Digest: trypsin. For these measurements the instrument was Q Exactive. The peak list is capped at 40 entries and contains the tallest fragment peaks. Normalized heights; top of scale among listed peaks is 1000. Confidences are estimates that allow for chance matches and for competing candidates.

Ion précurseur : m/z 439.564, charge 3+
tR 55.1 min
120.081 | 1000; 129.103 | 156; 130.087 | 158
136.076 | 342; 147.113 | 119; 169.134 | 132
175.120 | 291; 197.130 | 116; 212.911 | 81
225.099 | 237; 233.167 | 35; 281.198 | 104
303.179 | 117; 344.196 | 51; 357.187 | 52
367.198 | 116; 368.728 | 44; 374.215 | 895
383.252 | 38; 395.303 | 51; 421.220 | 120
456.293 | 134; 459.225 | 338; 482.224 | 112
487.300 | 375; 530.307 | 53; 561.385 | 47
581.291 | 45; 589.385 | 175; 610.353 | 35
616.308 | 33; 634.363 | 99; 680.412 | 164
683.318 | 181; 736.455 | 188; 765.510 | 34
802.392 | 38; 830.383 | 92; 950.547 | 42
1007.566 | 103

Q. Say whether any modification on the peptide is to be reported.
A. No modifications to list.

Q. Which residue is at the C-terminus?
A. Arginine (R).

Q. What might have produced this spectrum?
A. SHPVFDFLAQR
Posterior probability: 0.99
Also possible: nothing close

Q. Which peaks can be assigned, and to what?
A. 120.081 is Imm-F | 169.134 is int PV-CO | 175.120 is y1+ | 197.130 is int PV | 225.099 is b2+ | 303.179 is y2+ | 344.196 is int PVF | 357.187 is y3-NH3+ | 374.215 is y3+ | 421.220 is b4+ | 459.225 is int PVFD | 487.300 is y4+ | 634.363 is y5+ | 683.318 is b6+ | 802.392 is a7+ | 830.383 is b7+

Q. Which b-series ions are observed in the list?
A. b2, b4, b6 and b7.

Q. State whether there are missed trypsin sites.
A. None.

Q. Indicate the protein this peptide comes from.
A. Putative NAD(P)H nitroreductase (BruAb1_1074, Q57D67), residues 2 to 12.

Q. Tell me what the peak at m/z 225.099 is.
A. Peak m/z 225.099 -> b2+: the first 2 residues (SH), charge 1+.